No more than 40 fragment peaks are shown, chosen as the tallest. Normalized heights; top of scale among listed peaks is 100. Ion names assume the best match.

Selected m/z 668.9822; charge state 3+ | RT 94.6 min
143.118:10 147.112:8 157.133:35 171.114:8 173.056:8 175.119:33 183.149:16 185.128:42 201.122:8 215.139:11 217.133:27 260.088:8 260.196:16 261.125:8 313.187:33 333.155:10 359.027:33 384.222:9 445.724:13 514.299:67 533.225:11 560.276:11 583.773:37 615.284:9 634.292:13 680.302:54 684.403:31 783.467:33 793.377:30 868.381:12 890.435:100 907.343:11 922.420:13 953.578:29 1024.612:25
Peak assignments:
157.133: a2
175.119: y1
185.128: b2
260.088: int. SGD
445.724: y7^2+
533.225: y4
560.276: b5
680.302: y5
793.377: y6
890.435: y7
Shortlist:
- LAIM(+15.99)DPASGDQPLFNEDR 90%
PTMs: oxidation on M4 | Elemental formula: C85H133N23O31S | Monoisotopic mass: 2003.9259 Da | Mass error: -0.5 ppm | Explained intensity: 41% | Cleavages seen: 7 of 17 | Source protein: Asparagine synthetase [glutamine-hydrolyzing] (CHLRE_01g004300v5, A8JG07) | Species: Chlamydomonas reinhardtii | Observed mass: 2003.925 Da | Residues the ladder does not order: L1-A2, I3-D5, P6-Q11, N15-D17

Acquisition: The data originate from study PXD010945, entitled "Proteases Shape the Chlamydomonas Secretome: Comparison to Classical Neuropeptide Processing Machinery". Sample origin: Chlamydomonas reinhardtii. Conditions of this sample: material: soluble secretome of mating gametes; extract: SDS-PAGE gel slice, tryptic digest. The protein sample was treated with trypsin for digestion. Note that the instrument was Orbitrap Fusion.